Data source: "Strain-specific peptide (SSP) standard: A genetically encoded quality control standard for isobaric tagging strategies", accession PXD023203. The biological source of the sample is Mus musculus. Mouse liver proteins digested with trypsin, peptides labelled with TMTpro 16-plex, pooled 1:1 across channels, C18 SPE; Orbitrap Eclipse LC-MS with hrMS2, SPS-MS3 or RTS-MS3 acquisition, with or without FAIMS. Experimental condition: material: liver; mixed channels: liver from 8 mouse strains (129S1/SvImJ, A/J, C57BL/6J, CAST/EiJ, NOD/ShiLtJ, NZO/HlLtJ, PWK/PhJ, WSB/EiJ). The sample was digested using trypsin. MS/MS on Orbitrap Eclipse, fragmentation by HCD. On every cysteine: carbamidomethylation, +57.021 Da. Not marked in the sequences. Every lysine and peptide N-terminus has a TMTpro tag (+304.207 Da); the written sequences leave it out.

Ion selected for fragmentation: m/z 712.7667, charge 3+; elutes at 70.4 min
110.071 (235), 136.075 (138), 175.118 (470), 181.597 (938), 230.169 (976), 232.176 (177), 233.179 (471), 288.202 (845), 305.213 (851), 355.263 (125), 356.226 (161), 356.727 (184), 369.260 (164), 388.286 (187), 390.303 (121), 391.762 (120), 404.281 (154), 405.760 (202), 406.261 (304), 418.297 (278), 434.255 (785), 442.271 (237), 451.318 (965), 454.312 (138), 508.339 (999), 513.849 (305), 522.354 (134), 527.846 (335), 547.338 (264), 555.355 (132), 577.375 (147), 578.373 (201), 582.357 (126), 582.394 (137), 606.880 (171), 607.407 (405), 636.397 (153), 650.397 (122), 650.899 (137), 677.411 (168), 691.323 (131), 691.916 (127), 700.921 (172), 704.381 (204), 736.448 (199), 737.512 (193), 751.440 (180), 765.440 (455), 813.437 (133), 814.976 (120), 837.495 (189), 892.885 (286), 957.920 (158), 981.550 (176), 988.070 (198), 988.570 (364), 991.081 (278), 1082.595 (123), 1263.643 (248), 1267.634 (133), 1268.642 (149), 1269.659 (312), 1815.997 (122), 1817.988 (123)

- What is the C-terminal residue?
  Lysine, i.e. K.

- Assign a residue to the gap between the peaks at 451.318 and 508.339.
  The gap amounts to 57.021; the matching residue is glycine (G) at residue mass 57.021.

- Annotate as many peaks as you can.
  451.318 is y1, 508.339 is y2, 607.407 is y3, 736.448 is y4, 837.495 is y5, 981.550 is y7, 1082.595 is y8, 737.512 is b1, 369.260 is b1^2+, 454.312 is b3^2+, 527.846 is b4^2+, 578.373 is b5^2+, 606.880 is b6^2+, 650.397 is b7^2+, 700.921 is b8^2+, 765.440 is b9^2+, 814.976 is b10^2+, 1269.659 is y10-NH3, 691.916 is b8-H2O^2+, 305.213 is cleaved tag, 650.899 is b7^2+ isotope

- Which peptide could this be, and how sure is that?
  KIGFTGSTEVGK
Probability: 0.99